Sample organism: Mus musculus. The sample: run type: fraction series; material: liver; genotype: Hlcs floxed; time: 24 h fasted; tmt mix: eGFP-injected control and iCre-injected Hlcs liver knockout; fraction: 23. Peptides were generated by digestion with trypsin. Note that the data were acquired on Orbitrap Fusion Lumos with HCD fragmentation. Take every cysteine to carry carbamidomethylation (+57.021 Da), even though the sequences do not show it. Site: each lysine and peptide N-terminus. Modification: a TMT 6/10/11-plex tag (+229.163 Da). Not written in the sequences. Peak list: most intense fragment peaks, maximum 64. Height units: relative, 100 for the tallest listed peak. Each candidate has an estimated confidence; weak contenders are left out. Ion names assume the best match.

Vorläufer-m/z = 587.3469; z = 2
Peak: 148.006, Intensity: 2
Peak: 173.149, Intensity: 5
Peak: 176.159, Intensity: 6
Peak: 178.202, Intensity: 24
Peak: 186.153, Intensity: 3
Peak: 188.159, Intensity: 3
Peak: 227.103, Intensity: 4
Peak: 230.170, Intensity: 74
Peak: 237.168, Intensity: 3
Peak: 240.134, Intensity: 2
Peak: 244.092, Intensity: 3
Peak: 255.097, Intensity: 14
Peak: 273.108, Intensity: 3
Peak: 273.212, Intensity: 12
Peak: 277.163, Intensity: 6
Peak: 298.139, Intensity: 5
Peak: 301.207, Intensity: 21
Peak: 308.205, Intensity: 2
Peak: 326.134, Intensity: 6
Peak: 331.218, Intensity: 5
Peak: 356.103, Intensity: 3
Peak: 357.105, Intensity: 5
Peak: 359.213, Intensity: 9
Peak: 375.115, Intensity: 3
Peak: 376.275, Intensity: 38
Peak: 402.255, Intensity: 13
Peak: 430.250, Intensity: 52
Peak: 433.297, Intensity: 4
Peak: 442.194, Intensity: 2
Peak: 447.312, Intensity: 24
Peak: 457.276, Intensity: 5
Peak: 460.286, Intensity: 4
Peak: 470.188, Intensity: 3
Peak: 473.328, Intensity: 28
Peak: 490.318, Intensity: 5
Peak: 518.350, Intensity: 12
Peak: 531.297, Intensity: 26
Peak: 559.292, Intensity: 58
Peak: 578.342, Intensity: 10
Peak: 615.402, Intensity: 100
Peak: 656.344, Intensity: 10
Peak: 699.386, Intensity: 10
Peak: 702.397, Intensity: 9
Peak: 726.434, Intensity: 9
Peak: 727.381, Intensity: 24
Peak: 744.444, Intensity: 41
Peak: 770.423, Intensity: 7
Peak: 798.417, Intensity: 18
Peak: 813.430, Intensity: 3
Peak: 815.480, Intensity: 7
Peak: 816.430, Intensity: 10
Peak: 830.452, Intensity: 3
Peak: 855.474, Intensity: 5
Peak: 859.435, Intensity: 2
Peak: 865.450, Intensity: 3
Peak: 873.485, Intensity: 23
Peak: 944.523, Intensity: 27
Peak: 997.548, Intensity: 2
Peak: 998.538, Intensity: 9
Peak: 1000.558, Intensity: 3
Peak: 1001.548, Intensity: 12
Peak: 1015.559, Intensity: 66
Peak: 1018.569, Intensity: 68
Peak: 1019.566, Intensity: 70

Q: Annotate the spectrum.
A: 227.103 EP internal; 230.170 whole tag; 240.134 PAA internal; 273.212 a1; 298.139 EPA internal; 301.207 b1; 308.205 y4^2; 376.275 y1; 402.255 a2; 430.250 b2; 447.312 y2; 518.350 y3; 531.297 a3; 559.292 b3; 578.342 parent-H2O^2; 615.402 y4; 656.344 b4; 699.386 a5; 726.434 y5-H2O; 727.381 b5; 744.444 y5; 770.423 a6; 798.417 b6; 855.474 y6-H2O; 873.485 y6

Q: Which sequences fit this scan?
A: AEEPAAK (prob. 99%)

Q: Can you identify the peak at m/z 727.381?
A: Identity of m/z 727.381: b5 - the first 5 residues (AEEPA), charge 1+.

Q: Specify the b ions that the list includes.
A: b1, b2, b3, b4, b5 and b6.

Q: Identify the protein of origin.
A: tRNA (adenine(58)-N(1))-methyltransferase non-catalytic subunit TRM6 (Trmt6, Q8CE96), residues 482 to 488.

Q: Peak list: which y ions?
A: y1, y2, y3, y4, y5 and y6.